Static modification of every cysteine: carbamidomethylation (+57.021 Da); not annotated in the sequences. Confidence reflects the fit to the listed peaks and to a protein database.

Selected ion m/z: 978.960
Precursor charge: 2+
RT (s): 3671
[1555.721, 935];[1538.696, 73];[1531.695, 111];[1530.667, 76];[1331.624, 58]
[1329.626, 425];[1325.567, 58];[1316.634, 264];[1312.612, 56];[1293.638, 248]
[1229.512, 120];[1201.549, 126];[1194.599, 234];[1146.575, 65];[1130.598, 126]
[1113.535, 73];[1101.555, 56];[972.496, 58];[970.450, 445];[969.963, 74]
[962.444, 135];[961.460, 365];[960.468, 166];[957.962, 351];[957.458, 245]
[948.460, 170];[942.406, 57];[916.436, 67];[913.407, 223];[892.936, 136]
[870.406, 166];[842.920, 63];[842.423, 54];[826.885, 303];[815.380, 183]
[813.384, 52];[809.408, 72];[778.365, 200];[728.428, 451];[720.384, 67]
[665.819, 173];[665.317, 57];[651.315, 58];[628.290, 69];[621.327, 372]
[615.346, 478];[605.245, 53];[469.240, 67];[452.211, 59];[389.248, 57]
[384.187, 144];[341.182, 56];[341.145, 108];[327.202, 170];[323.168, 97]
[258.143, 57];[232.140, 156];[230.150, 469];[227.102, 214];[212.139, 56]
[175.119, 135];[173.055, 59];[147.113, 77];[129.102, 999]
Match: (carb)-ETKPEPMEEDLPENKK
Estimated probability: 99%
PTMs: carbamylation on the N-terminus | Chemical formula: C82H133N21O32S | Theoretical neutral mass: 1955.9146 Da | Share of listed intensity explained: 48% | Protein: Stress-induced-phosphoprotein 1 (STIP1, P31948) | Measured neutral mass: 1955.905 Da
Assigned peaks: 129.10 = y1-18 | 147.11 = y1 | 173.06 = b1 | 327.20 = int TKP | 341.15 = int PEN | 384.19 = b3-18 | 389.25 = y3 | 469.24 = int PENK | 615.35 = y5 | 628.29 = b5 | 665.32 = y11^2 | 728.43 = y6 | 778.37 = y13^2 | 842.42 = y14^2 | 842.92 = y14^2 iso1 | 892.94 = y15^2 | 969.96 = p-18^2 | 970.45 = p-17^2 | 972.50 = y8 | 1101.56 = y9 | 1229.51 = b10 | 1312.61 = y11-17 | 1325.57 = b11-17 | 1329.63 = y11 | 1538.70 = y13-17 | 1555.72 = y13

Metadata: The sample material stems from Homo sapiens. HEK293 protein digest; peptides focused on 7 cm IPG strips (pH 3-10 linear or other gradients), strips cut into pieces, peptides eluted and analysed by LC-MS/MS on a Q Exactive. Sample conditions: run type: fraction series; strain: HEK293; material: cells; dose: 250 µg peptide; fraction: 02. Proteolytic enzyme: trypsin. Peptides were fragmented with HCD.